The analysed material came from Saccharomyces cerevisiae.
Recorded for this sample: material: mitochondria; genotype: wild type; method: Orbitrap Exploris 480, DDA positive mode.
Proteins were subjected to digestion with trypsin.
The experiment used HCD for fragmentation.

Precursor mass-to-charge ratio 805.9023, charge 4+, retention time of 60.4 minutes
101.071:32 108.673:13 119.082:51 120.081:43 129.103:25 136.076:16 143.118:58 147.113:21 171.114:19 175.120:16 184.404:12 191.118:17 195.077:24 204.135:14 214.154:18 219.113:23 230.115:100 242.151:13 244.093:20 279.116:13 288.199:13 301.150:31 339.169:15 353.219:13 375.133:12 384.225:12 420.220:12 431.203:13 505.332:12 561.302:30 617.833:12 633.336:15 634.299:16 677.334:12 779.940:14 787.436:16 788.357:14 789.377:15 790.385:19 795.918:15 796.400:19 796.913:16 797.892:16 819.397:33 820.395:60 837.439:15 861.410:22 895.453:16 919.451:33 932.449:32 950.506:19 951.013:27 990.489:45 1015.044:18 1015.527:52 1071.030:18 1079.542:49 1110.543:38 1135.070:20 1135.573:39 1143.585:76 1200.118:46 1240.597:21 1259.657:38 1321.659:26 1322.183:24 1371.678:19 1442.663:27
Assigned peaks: 147.113 (y1+ +K); 561.302 (y4+ +ERE); 861.410 (y7+ +AND); 431.203 (y7++); 932.449 (y8+ +A); 950.506 (y16++); 1015.044 (y17++ +E); 1079.542 (y18++ +E); 1143.585 (y19++ +Q); 1200.118 (y20++ +L); 1321.659 (y22++ +DQ); 230.115 (b2+ +TQ); 301.150 (b3+ +A); 129.103 (y1-H2O+); 1071.030 (y18-NH3++); 1135.070 (y19-NH3++); 375.133 (int(MDQ)); 101.071 (imm. Q); 120.081 (imm. F); 951.013 (y16++ iso1); 1135.573 (y19-NH3++ iso1)
Interpretation: TQAFMDQLQEENNIRPIFIAANDEREK
Probability: 90%
Modifications: none | Molecular formula: C138H218N40O47S | Calculated mass: 3219.5619 Da | Error: +5.7 ppm | Share of listed intensity explained: 41% | Bond coverage: 12 of 26 | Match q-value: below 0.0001 | Order not fixed by the main ion series: T1-Q2, F4-M5, D6-Q7, N12-I19, A21-D23, E24-E26